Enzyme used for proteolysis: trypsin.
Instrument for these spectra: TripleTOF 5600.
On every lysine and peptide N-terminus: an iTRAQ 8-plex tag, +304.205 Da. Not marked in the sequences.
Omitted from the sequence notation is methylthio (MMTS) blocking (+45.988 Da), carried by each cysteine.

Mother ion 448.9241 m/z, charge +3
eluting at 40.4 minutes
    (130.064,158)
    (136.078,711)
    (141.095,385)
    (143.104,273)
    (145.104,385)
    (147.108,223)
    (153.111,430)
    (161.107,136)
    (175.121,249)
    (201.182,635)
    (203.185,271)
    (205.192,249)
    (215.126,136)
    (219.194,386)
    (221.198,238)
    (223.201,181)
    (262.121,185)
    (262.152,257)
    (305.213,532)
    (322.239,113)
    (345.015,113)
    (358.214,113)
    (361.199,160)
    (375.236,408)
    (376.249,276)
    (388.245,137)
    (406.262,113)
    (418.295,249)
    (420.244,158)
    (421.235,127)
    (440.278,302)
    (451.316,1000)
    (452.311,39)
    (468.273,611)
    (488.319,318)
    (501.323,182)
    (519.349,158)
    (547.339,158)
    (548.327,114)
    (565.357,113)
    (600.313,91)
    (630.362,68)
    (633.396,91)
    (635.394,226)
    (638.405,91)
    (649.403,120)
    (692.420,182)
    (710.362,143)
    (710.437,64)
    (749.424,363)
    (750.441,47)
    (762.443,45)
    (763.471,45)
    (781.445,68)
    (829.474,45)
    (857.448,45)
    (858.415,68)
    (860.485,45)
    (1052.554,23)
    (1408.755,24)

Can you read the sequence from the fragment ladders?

The precursor appears at m/z 448.9241 with charge 3+; its neutral mass is 1343.750 Da.

y series, C-terminal residue first, counted from water plus a proton (19.018):
y1 175.121: +156.103 = R
y2 262.152: +87.031 = S
y3 375.236: +113.084 = L/I
y4 488.319: +113.083 = L/I
y5 635.394: +147.075 = F
y6 692.420: +57.026 = G
y7 749.424: +57.004 = G
From the final y ion to the full peptide (MH+): 595.33 = a gap that fits Q + Y, after taking off the terminal +304.21 (order open)

Beginning at a proton (1.007), read the b ions from the N-terminus:
b1 468.273: +467.266 = Y with the terminal +304.21
b? 857.448: +389.175 = residues left unassigned

The complement of y 749.424 lies 128.07 from b 468.273: Q

Calculated mass 1343.750 Da; matched peptide YQGGFLISR. The mass differences alone cannot distinguish L from I.

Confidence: almost certain, 99%
Peaks accounted for:
175.12 y1
262.15 y2
375.24 y3
488.32 y4
635.39 y5
692.42 y6
749.42 y7
468.27 b1
857.45 b5
358.21 y3-NH3
440.28 a1
262.12 internal GGF
136.08 Y immonium
305.21 whole tag